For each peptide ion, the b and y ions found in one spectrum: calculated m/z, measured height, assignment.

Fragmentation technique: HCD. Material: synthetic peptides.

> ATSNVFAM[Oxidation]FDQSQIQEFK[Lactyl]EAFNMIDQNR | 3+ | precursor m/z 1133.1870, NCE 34
<peaks>
173.0921: 17 = b2
175.1190: 44 = y1
289.1619: 27 = y2
374.1670: 14 = b4
417.2205: 96 = y3
473.2354: 43 = b5
532.2474: 91 = y4
620.3038: 18 = b6
645.3315: 52 = y5
691.3409: 25 = b7
776.3719: 41 = y6
838.3763: 15 = b8
890.4149: 82 = y7
1037.4833: 94 = y8
1108.5204: 96 = y9
1237.5630: 100 = y10
1315.5624: 13 = b12
1437.6791: 46 = y11
1584.7476: 27 = y12
1713.7900: 17 = y13
</peaks>

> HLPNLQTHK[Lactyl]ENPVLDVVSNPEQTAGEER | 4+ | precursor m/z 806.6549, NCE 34
<peaks>
175.1190: 32 = y1
251.1503: 72 = b2
304.1616: 13 = y2
462.2371: 8 = b11^3
462.2459: 8 = b4
490.2256: 20 = y4
508.7358: 39 = y9^2
527.6108: 6 = b13^3
561.2627: 20 = y5
571.3093: 5 = b9^2
635.8306: 7 = b10^2
662.3104: 25 = y6
692.8521: 100 = b11^2
703.3886: 6 = b6
741.3784: 18 = b12^2
790.3690: 22 = y7
790.9126: 33 = b13^2
804.4363: 5 = b7
822.3972: 14 = y15^2
847.4547: 12 = b14^2
904.9681: 97 = b15^2
919.4116: 13 = y8
954.5023: 12 = b16^2
1004.0366: 10 = b17^2
1016.4644: 94 = y9
1130.5072: 20 = y10
1217.5393: 48 = y11
1270.6538: 8 = b10
1316.6077: 11 = y12
1384.6968: 14 = b11
1643.7871: 8 = y15
</peaks>

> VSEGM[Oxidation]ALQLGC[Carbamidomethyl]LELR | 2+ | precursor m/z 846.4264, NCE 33
<peaks>
175.1190: 84 = y1
187.1077: 22 = b2
288.2030: 25 = y2
316.1503: 9 = b3
373.1718: 17 = b4
417.2456: 7 = y3
530.3297: 5 = y4
591.2443: 5 = b6
688.8549: 30 = y12^2
832.3869: 5 = b8
860.4658: 100 = y7
1376.7025: 39 = y12
</peaks>

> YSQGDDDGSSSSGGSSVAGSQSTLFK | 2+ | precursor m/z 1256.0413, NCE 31
<peaks>
147.1128: 19 = y1
251.1026: 4 = b2
294.1812: 49 = y2
379.1612: 6 = b3
407.2653: 35 = y3
436.1827: 13 = b4
508.3130: 24 = y4
551.2096: 14 = b5
595.3450: 44 = y5
666.2366: 9 = b6
723.4036: 13 = y6
781.2635: 15 = b7
793.8865: 1 = y17^2
810.4356: 20 = y7
838.2850: 8 = b8
867.4570: 100 = y8
923.4267: 1 = y20^2
925.3170: 5 = b9
938.4942: 100 = y9
1012.3490: 4 = b10
1037.5626: 24 = y10
1038.4536: 1 = y22^2
1066.9644: 2 = y23^2
1099.3811: 3 = b11
1124.5946: 33 = y11
1130.9937: 8 = y24^2
1186.4131: 4 = b12
1211.6266: 16 = y12
1243.4346: 1 = b13
1268.6481: 16 = y13
1325.6696: 31 = y14
1387.4880: 3 = b15
1412.7015: 20 = y15
1474.5200: 1 = b16
1499.7336: 18 = y16
1573.5885: 8 = b17
1586.7656: 26 = y17
1644.6256: 4 = b18
1673.7977: 5 = y18
1701.6471: 1 = b19
1730.8191: 17 = y19
1845.8461: 5 = y20
1960.8730: 8 = y21
</peaks>

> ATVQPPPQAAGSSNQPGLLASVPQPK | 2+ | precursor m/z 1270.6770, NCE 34
<peaks>
173.0921: 7 = b2
244.1656: 73 = y2
469.2769: 100 = y4
497.2718: 9 = b5
568.3453: 17 = y5
655.3774: 8 = y6
726.4145: 13 = y7
1022.5447: 23 = y21^2
1071.0712: 67 = y22^2
1106.6569: 28 = y11
</peaks>

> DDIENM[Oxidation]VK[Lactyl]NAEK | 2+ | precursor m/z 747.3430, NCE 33
<peaks>
147.1128: 43 = y1
231.0612: 46 = b2
276.1554: 20 = y2
344.1452: 33 = b3
347.1925: 29 = y3
461.2354: 85 = y4
473.1878: 11 = b4
511.2528: 4 = y8^2
587.2308: 5 = b5
632.3161: 3 = y10^2
661.3515: 100 = y5
734.2662: 16 = b6
760.4199: 66 = y6
833.3345: 3 = b7
907.4553: 33 = y7
1021.4983: 69 = y8
1150.5409: 55 = y9
1218.5306: 3 = b10
1263.6249: 4 = y10
</peaks>

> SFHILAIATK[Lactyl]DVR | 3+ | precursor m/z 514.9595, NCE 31
<peaks>
175.1190: 61 = y1
235.1077: 6 = b2
243.1290: 16 = b4^2
274.1874: 100 = y2
295.1689: 10 = y4^2
335.1896: 1 = b6^2
345.6927: 28 = y5^2
372.1666: 58 = b3
381.2112: 2 = y6^2
389.2143: 32 = y3
427.2502: 6 = b8^2
437.7533: 3 = y7^2
473.2718: 11 = y8^2
485.2507: 26 = b4
589.3304: 40 = y4
598.3348: 27 = b5
669.3719: 90 = b6
690.3781: 69 = y5
761.4152: 68 = y6
782.4559: 19 = b7
853.4930: 5 = b8
945.5364: 1 = y8
954.5407: 1 = b9
</peaks>

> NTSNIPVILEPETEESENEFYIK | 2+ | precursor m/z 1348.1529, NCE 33
<peaks>
216.0979: 72 = b2
417.1729: 65 = b4
530.2569: 100 = b5
1614.7169: 56 = y13
</peaks>

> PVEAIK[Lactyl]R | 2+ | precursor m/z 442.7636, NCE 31
<peaks>
175.1190: 15 = y1
197.1284: 35 = b2
280.1818: 1 = y4^2
326.1711: 9 = b3
344.7030: 1 = y5^2
375.2350: 1 = y2
394.2372: 3 = y6^2
397.2082: 1 = b4
510.2922: 1 = b5
559.3562: 26 = y4
688.3988: 100 = y5
710.4083: 1 = b6
787.4672: 56 = y6
</peaks>

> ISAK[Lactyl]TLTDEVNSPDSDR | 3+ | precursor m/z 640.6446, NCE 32
<peaks>
175.1190: 100 = y1
201.1234: 9 = b2
272.1605: 11 = b3
295.1324: 21 = y5^2
338.6485: 7 = y6^2
377.1779: 16 = y3
472.2766: 5 = b4
492.2049: 8 = y4
573.3243: 15 = b5
589.2576: 47 = y5
622.8221: 12 = b11^2
666.3381: 4 = b12^2
676.2897: 26 = y6
686.4083: 14 = b6
790.3326: 45 = y7
824.8867: 3 = y14^2
860.4052: 3 = y15^2
889.4010: 6 = y8
902.4829: 14 = b8
1018.4436: 4 = y9
1031.5255: 2 = b9
1130.5940: 2 = b10
1133.4706: 1 = y10
1244.6368: 1 = b11
</peaks>

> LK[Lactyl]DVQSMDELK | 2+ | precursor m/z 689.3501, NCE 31
<peaks>
147.1128: 21 = y1
260.1969: 14 = y2
314.2074: 41 = b2
389.2395: 7 = y3
429.2344: 39 = b3
475.2366: 4 = y8^2
504.2664: 12 = y4
528.3028: 5 = b4
632.8081: 9 = y10^2
635.3069: 8 = y5
656.3614: 3 = b5
722.3389: 29 = y6
743.3934: 3 = b6
850.3975: 15 = y7
949.4659: 20 = y8
989.4608: 2 = b8
1064.4928: 100 = y9
1118.5034: 2 = b9
1231.5875: 1 = b10
1264.6089: 10 = y10
</peaks>

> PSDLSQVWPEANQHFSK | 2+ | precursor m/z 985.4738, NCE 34
<peaks>
147.1128: 29 = y1
300.1190: 68 = b3
381.2133: 30 = y3
413.2031: 31 = b4
628.2937: 27 = b6
727.3621: 23 = b7
831.4108: 36 = y7
1057.5061: 100 = y9
1243.5854: 47 = y10
</peaks>